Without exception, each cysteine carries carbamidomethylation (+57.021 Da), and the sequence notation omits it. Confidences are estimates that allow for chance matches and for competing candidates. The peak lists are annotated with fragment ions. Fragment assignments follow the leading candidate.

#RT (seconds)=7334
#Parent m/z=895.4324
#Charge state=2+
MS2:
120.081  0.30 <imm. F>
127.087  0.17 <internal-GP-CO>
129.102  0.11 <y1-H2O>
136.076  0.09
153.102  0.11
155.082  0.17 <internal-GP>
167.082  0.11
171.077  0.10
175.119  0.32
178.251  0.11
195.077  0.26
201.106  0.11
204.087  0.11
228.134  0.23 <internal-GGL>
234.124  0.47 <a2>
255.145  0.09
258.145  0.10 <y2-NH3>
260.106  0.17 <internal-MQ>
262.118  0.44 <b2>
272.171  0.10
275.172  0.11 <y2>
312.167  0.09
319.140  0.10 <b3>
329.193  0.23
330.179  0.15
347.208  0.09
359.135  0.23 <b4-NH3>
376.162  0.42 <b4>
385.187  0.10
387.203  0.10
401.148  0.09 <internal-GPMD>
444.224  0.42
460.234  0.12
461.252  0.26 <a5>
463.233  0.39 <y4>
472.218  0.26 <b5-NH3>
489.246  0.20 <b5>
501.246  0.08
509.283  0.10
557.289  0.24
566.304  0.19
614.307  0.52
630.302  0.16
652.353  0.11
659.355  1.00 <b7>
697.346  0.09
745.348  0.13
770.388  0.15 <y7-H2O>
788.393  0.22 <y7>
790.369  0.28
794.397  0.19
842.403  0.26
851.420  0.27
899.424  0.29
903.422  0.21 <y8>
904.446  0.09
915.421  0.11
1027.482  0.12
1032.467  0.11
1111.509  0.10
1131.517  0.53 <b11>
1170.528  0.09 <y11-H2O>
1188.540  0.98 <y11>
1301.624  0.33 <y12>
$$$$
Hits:
* NFGGLLGPMDEPVGMQK (very strong, 99%)
Chemical formula: C78H124N20O24S2; Monoisotopic mass: 1788.8539 Da; Intensity explained: 55%; Bonds covered: 11 of 16; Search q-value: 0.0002; Protein: Xylosyltransferase 1 (XYLT1, Q86Y38); Position in protein: 755-771; Species: Homo sapiens; Measured neutral mass: 1788.850 Da; Order not shown by the fragments: N1-F2, P8-M9, P12-V13, G14-M15, Q16-K17

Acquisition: The sample derives from Homo sapiens. Experimental condition: material: intervertebral disc; extract: 4M guanidine hydrochloride extract, tryptic peptides; fraction: high pH reversed-phase fraction 2. Proteolysis: trypsin. The peptide ions were fragmented by HCD; the mass spectrometer was Orbitrap Fusion Lumos.